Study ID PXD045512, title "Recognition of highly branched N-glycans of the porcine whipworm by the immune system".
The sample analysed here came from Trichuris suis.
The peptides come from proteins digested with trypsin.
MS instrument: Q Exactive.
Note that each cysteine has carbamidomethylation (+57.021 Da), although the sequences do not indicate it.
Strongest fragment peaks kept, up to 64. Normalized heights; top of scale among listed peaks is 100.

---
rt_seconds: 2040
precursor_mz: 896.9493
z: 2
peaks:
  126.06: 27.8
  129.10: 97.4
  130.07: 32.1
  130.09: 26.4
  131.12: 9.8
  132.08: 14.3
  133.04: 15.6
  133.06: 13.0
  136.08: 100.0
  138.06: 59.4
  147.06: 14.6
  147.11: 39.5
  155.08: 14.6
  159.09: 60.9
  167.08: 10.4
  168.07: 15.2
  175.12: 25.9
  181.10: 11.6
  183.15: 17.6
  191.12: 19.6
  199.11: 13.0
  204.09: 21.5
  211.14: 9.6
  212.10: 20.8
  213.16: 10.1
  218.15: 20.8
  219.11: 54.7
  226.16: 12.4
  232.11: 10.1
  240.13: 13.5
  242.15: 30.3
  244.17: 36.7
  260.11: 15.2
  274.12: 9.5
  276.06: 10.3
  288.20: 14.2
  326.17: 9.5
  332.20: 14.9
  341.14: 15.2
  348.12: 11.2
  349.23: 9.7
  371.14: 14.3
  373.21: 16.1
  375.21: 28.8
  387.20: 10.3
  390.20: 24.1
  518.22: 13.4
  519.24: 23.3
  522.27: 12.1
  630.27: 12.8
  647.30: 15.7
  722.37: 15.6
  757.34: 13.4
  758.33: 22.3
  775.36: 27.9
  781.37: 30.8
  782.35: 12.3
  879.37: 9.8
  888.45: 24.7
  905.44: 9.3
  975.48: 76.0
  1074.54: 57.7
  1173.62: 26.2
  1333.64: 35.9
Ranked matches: {"FALQCVVSLQQEGDAK": 0.99}
Modified residues: only the fixed ones
Calculated mass: 1791.8825 Da
Mass error: +0.8 ppm
Cleavages seen: 13 of 15
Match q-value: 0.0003
Protein match: DUF7596 domain-containing protein (M513_02030, A0A085N294)
Position in protein: 345-360
Precursor neutral mass: 1791.884 Da
Stretches of unproven order: F1-A2, G13-D14
Identified fragments:
* 147.11 = y1 +K
* 218.15 = y2 +A
* 390.20 = y4 +GD
* 519.24 = y5 +E
* 647.30 = y6 +Q
* 775.36 = y7 +Q
* 888.45 = y8 +L
* 975.48 = y9 +S
* 1074.54 = y10 +V
* 1173.62 = y11 +V
* 1333.64 = y12 +C
* 219.11 = b2 +FA
* 332.20 = b3 +L
* 129.10 = y1-H2O
* 130.09 = y1-NH3
* 630.27 = y6-NH3
* 757.34 = y7-H2O
* 758.33 = y7-NH3
* 191.12 = a2
* 133.04 = Imm-C(cam)